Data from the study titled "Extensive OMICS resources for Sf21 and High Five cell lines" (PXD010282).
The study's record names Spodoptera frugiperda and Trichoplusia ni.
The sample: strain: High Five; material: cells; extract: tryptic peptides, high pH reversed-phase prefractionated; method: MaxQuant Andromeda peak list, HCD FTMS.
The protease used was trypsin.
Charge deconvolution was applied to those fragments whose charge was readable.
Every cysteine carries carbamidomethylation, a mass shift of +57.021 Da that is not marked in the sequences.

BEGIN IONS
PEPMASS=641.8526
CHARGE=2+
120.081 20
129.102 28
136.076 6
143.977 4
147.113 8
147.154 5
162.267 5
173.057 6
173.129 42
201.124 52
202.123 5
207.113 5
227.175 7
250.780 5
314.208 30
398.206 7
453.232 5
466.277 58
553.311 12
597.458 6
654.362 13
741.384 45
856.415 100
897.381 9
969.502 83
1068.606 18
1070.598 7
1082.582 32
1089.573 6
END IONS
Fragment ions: y8 at 856.415, y9 at 969.502, y4 at 466.277, b2 at 201.124, y7 at 741.384, a2 at 173.129, y10 at 1082.582, b3 at 314.208, y6 at 654.362, y5 at 553.311, internal LL at 227.175
Hits:
* SLLLDSTSPPPR (99%)
Monoisotopic mass: 1281.6929 Da
Error: -1.7 ppm
Order not shown by the fragments: S1-L2, P9-R12